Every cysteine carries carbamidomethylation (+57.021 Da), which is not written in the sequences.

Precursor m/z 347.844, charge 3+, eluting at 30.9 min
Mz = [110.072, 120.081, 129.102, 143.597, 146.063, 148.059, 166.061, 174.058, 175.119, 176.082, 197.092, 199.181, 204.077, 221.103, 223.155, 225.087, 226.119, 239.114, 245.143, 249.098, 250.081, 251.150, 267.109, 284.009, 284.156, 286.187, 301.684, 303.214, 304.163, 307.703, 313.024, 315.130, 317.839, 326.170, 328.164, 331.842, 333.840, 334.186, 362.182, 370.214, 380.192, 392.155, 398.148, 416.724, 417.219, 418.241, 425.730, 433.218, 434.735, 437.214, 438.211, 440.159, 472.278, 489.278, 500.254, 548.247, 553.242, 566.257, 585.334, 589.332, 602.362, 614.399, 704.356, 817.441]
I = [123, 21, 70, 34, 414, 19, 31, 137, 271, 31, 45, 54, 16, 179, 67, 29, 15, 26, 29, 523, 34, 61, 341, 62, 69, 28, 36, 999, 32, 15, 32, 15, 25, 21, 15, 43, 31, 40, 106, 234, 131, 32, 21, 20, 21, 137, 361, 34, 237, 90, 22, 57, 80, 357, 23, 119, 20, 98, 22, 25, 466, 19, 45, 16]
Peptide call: [+42.0106]-MEHIADKR (confidence 99%)
Calculated mass: 1040.5073 Da; Explained intensity: 78%; Source protein: ATP-sensitive inward rectifier potassium channel 10 (KCNJ10, P78508); Position in protein: 41-48; Protein's organism: Homo sapiens
Assignments:
110.072: immonium H
143.597: y2-NH3 2+
146.063: a1
174.058: b1
175.119: y1
223.155: internal HI-CO
239.114: internal EH-CO
245.143: y4 2+
249.098: internal EH-H2O
251.150: internal HI
267.109: internal EH
286.187: y2-NH3
301.684: y5 2+
303.214: y2
362.182: internal EHI-H2O
370.214: y6 2+
380.192: internal EHI
418.241: y3
425.730: y7-H2O 2+
434.735: y7 2+
437.214: internal HIAD
440.159: b3
489.278: y4
553.242: b4
585.334: y5-NH3
602.362: y5

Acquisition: Species: Homo sapiens. Protease for the digest: trypsin. Fragmentation | HCD.